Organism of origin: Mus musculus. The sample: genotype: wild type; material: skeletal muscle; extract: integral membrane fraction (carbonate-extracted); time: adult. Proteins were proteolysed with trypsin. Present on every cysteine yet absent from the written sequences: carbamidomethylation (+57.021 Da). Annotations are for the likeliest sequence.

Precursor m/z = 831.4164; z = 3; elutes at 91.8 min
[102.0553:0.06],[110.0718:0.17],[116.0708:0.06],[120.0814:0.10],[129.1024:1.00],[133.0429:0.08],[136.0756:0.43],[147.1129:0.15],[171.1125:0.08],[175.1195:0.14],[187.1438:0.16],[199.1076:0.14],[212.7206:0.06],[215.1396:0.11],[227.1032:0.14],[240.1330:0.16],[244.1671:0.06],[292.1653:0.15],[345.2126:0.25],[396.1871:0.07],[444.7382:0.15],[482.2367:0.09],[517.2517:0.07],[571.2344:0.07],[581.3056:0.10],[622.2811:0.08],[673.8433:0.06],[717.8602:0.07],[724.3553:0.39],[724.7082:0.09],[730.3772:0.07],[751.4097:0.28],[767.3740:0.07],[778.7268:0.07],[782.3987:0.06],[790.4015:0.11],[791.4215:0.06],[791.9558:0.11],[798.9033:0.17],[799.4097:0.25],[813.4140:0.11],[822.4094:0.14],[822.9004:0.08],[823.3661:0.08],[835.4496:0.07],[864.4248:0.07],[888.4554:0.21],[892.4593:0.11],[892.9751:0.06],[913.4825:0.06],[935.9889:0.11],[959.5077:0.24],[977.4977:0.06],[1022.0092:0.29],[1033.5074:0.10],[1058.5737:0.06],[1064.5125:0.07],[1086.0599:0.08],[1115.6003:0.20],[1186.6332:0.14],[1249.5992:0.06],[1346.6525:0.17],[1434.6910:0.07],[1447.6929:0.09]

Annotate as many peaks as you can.
Imm-H (110.07), Imm-C(cam) (133.04), Imm-Y (136.08), VA internal (171.11), y1 (175.12), YK internal (292.17), y8^2+ (444.74), y4 (482.24), b11^2+ (517.25), y5 (581.31), b6 (622.28), y13^2+ (673.84), y14^2+ (730.38), y7 (751.41), b16^2+ (767.37), y23^3+ (778.73), b9 (823.37), y16^2+ (835.45), y18^2+ (892.46), y19^2+ (935.99), y9 (959.51), y21^2+ (1022.01), b11 (1033.51), y10 (1058.57), y22^2+ (1086.06), y11 (1115.60), y12 (1186.63), y13 (1346.65), b15 (1434.69)

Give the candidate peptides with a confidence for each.
1) SAYKGDSGGPLLCAGVAHGIVSYGR	confident